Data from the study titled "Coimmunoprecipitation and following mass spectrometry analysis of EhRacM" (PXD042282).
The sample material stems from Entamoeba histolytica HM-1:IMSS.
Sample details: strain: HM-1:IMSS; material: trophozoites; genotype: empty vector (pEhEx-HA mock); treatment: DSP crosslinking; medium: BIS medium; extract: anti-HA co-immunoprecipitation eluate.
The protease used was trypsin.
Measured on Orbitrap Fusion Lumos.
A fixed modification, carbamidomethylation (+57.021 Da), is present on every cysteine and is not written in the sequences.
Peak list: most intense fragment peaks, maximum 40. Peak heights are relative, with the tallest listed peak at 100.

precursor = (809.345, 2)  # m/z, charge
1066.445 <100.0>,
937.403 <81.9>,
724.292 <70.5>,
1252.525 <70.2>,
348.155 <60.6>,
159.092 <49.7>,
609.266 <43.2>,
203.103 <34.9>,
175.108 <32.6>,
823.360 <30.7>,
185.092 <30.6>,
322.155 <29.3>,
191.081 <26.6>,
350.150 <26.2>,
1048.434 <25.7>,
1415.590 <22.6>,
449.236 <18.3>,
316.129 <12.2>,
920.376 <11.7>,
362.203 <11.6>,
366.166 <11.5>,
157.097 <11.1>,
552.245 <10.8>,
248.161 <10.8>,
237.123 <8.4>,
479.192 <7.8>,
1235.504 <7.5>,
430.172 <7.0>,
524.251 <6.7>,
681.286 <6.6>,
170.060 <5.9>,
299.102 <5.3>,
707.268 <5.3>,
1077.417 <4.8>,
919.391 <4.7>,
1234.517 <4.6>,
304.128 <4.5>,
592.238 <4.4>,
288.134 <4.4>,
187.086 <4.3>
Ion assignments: y2 +TK at 248.16 | y3 +N at 362.20 | y4 +S at 449.24 | y5 +C at 609.27 | y6 +D at 724.29 | y7 +V at 823.36 | y8 +N at 937.40 | y9 +E at 1066.45 | y10 +W at 1252.53 | y11 +Y at 1415.59 | b2 +TT at 203.10 | b3 +Y at 366.17 | b4 +W at 552.25 | b5 +E at 681.29 | y5-NH3 at 592.24 | y6-NH3 at 707.27 | y8-H2O at 919.39 | y8-NH3 at 920.38 | y9-H2O at 1048.43 | y10-H2O at 1234.52 | y10-NH3 at 1235.50 | b2-H2O at 185.09 | b3-H2O at 348.16 | a2 at 175.11 | a4 at 524.25 | internal-WE-CO at 288.13 | internal-WE at 316.13 | internal-YW-CO at 322.16 | internal-YW at 350.15 | internal-WEN at 430.17 | internal-YWE at 479.19 | immonium W at 159.09
Putative IDs: {"TTYWENVDCSNTK": 0.99}
Mods: only the fixed ones
Theoretical neutral mass: 1616.6777 Da
Share of listed intensity explained: 92%
Backbone bonds with an ion: 10 of 12
Neutral mass: 1616.675 Da
Order taken from the database: T12-K13